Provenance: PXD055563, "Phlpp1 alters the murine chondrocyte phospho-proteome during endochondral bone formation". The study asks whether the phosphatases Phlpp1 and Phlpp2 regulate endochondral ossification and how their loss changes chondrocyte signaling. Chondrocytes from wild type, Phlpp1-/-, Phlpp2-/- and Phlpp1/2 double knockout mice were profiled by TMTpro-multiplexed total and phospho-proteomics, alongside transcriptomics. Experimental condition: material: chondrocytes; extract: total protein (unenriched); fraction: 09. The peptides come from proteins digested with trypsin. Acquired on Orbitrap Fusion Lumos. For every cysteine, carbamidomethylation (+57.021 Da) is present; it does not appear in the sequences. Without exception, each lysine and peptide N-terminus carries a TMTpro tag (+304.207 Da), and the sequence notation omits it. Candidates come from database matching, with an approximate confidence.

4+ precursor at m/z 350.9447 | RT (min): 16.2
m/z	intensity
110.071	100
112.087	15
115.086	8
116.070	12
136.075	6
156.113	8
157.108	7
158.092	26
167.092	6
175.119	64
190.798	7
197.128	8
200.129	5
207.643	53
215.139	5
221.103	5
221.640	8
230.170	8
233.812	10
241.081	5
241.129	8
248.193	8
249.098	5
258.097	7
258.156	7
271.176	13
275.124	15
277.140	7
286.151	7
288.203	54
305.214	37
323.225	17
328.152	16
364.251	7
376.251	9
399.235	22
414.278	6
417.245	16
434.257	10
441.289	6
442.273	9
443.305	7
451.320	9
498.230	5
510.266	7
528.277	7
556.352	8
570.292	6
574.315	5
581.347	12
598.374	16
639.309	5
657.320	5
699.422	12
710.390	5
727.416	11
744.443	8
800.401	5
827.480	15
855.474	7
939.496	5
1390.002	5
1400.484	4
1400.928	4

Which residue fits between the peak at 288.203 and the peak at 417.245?
The difference is 129.042, which corresponds to glutamate (E), residue mass 129.043.

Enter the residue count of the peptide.
Number of residues: 8.

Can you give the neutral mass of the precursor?
1399.750 Da, the result of (m/z minus 1.00728) times 4.

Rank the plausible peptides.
{"HREQEELR": "99%"}

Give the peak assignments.
110.071: immonium H, 112.087: immonium R-17, 157.108: y(1)-18, 158.092: y(1)-17, 175.119: y(1), 200.129: b(2)^3+, 221.640: b(1)^2+, 258.156: internal-RE-28, 271.176: y(2)-17, 286.151: internal-RE, 288.203: y(2), 305.214: tag ion, 399.235: y(3)-18, 414.278: a(1), 417.245: y(3), 442.273: b(1), 528.277: y(4)-18, 581.347: b(2)-17, 598.374: b(2), 657.320: y(5)-17, 699.422: a(3), 710.390: b(3)-17, 727.416: b(3), 827.480: a(4), 855.474: b(4)

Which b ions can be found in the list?
b1, b2, b3 and b4.